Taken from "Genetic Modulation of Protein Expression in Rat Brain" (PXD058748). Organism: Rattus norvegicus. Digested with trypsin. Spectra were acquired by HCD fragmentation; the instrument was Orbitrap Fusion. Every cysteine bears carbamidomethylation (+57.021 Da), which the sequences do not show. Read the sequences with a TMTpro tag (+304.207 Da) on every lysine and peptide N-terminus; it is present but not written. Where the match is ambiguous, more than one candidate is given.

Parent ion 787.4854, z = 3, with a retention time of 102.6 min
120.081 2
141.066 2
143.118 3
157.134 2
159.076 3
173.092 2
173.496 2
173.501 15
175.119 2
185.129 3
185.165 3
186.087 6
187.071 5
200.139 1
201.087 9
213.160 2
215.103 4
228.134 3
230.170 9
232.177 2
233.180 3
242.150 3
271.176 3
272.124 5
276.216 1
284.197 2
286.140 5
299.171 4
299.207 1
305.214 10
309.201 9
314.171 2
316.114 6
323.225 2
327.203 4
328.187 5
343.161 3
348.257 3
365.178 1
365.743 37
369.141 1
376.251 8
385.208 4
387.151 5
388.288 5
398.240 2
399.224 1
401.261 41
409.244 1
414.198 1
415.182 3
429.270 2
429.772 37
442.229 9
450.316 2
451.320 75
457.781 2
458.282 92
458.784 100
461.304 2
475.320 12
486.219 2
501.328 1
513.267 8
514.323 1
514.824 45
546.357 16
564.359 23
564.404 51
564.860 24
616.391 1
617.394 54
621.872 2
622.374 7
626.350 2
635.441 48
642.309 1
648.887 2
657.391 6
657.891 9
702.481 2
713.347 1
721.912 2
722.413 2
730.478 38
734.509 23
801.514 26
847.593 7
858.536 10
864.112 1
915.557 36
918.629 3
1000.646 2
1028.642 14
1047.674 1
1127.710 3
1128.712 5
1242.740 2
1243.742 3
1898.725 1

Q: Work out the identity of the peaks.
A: 451.320 y1 | 564.404 y2 | 635.441 y3 | 734.509 y4 | 847.593 y5 | 918.629 y6 | 1047.674 y7 | 376.251 b1 | 475.320 b2 | 546.357 b3 | 617.394 b4 | 730.478 b5 | 801.514 b6 | 858.536 b7 | 915.557 b8 | 1028.642 b9 | 1127.710 b10 | 1242.740 b11 | 348.257 a1 | 702.481 a5 | 1000.646 a9 | 157.134 int. AI-CO | 159.076 int. DA-CO | 173.092 int. AE-CO | 185.129 int. AI | 185.165 int. LV-CO | 186.087 int. AGG | 187.071 int. DA | 201.087 int. AE | 213.160 int. LV | 215.103 int. VD | 228.134 int. GGL | 242.150 int. VAA | 272.124 int. AEA | 284.197 int. ALV | 286.140 int. VDA | 299.171 int. IAGG | 314.171 int. EAL | 316.114 int. DAE | 327.203 int. AAIA | 328.187 int. LVD | 385.208 int. GLVD | 387.151 int. DAEA | 399.224 int. LVDA | 415.182 int. VDAE | 305.214 tag ion

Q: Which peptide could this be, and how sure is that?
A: AVAAIAGGLVDAEALVALK (confidence 99%)

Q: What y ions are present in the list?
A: y1, y2, y3, y4, y5, y6 and y7.

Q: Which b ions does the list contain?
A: b1, b2, b3, b4, b5, b6, b7, b8, b9, b10 and b11.

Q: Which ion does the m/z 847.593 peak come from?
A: The signal at m/z 847.593 corresponds to y5, namely the last 5 residues (LVALK), charge 1+.

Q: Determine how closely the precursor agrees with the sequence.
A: The error is +0.3 ppm relative to the theoretical m/z of 787.4851.